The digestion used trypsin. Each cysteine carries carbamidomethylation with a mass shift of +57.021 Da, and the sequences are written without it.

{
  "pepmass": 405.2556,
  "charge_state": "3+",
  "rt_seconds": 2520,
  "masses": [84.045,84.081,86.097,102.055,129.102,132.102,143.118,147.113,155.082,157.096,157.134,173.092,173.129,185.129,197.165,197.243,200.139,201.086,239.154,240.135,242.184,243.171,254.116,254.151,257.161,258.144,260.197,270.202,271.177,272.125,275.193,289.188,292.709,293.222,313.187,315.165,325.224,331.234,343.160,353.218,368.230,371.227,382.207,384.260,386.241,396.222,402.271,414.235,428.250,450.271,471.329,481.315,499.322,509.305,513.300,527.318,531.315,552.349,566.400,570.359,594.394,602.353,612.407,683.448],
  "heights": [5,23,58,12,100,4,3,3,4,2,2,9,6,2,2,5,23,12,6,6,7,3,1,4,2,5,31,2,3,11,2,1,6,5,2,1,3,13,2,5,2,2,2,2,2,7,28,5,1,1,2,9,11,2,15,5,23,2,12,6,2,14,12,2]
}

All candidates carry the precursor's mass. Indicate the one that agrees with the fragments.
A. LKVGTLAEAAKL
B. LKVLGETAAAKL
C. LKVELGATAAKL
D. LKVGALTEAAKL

Pick A, LKVGTLAEAAKL. Per candidate, the matched b and y ions number 10 for A, 6 for B, 5 for C and 7 for D.

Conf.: very strong
Fragment matches: y1 132.102 | y2 260.197 | y3 331.234 | y4 402.271 | y5 531.315 | y6 602.353 | b2 242.184 | b5 499.322 | b6 612.407 | b7 683.448 | y2-NH3 243.171 | y4-H2O 384.260 | y5-H2O 513.300 | y9-H2O^2+ 428.250 | b5-H2O 481.315 | b6-H2O 594.394 | a5 471.329 | internal VG-CO 129.102 | internal VG 157.096 | internal LA-CO 157.134 | internal AE-CO 173.092 | internal LA 185.129 | internal AK 200.139 | internal AE 201.086 | internal VGT-H2O 240.135 | internal AEA-H2O 254.116 | internal VGT 258.144 | internal AAK 271.177 | internal AEA 272.125 | internal AEAA 343.160 | internal VGTL 371.227 | internal KVGT 386.241 | immonium E-H2O 84.045 | immonium K-NH3 84.081 | immonium L/I 86.097 | immonium E 102.055